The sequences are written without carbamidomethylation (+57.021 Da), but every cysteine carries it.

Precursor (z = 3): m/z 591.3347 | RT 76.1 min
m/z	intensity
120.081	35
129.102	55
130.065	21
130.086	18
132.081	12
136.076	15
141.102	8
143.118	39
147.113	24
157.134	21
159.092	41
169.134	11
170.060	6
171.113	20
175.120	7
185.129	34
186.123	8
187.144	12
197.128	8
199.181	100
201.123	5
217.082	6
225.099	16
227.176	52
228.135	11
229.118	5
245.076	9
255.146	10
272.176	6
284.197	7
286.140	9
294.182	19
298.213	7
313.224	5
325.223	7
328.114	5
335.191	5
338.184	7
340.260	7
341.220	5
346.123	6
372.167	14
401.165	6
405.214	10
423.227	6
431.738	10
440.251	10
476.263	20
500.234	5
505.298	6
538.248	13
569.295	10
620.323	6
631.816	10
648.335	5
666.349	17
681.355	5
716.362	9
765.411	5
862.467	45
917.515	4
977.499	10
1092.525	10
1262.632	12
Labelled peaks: 147.113: y1 | 294.182: y2 | 423.227: y3 | 538.248: y4 | 666.349: y5 | 765.411: y6 | 862.467: y7 | 431.738: y7++ | 977.499: y8 | 1092.525: y9 | 1262.632: y11 | 631.816: y11++ | 681.355: y12++ | 227.176: b2 | 340.260: b3 | 129.102: y1-H2O | 130.086: y1-NH3 | 405.214: y3-H2O | 648.335: y5-H2O | 199.181: a2 | 143.118: internal-AV-CO | 157.134: internal-LA-CO | 169.134: internal-PV-CO | 171.113: internal-AV | 185.129: internal-LA | 197.128: internal-PV | 201.123: internal-LD-CO | 217.082: internal-DE-CO | 228.135: internal-AVG | 229.118: internal-LD | 245.076: internal-DE | 284.197: internal-LAV | 286.140: internal-GLD | 298.213: internal-ILA | 325.223: internal-PVK | 328.114: internal-DDP | 341.220: internal-LAVG | 401.165: internal-GLDD | 440.251: internal-DPVK | 569.295: internal-PVKDE | 716.362: internal-PVKDEF | 120.081: Imm-F
Putative peptide: LILAVGLDDPVKDEFK (confidence 99%)
Modifications: none
Elemental formula: C82H134N18O25
Monoisotopic mass: 1770.9768 Da
Mass error: +3.1 ppm
Species: Treponema denticola
Neutral mass: 1770.982 Da
Stretches of unproven order: G6-L7

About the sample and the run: The sample was prepared from Treponema denticola ATCC 35405. Recorded for this sample: strain: ATCC 35405. Proteins were subjected to digestion with trypsin. Run on Q Exactive, fragmented with HCD.